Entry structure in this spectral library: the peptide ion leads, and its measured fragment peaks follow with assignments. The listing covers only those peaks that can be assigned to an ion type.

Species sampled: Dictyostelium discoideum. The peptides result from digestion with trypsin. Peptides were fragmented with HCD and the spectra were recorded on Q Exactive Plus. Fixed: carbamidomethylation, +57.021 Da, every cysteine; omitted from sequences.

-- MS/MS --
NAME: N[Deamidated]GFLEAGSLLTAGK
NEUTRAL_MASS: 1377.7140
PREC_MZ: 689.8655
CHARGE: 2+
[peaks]
129.066 = 8 (int(AG)),
129.102 = 36 (y1-H2O),
130.086 = 10 (y1-NH3),
147.112 = 15 (y1),
173.056 = 15 (b2),
197.129 = 9 (int(LT-H2O)),
201.123 = 14 (int(SL)),
204.134 = 38 (y2),
215.139 = 13 (int(LT)),
243.135 = 8 (int(LE)),
275.171 = 27 (y3),
292.129 = 17 (a3),
320.123 = 72 (b3),
376.220 = 56 (y4),
405.212 = 12 (a4),
433.209 = 16 (b4),
489.302 = 10 (y5),
562.254 = 31 (b5),
680.862 = 13 (prec-H2O(2+)),
746.442 = 81 (y8),
817.483 = 80 (y9),
946.517 = 100 (y10),
1059.615 = 14 (y11)
Confidence: confident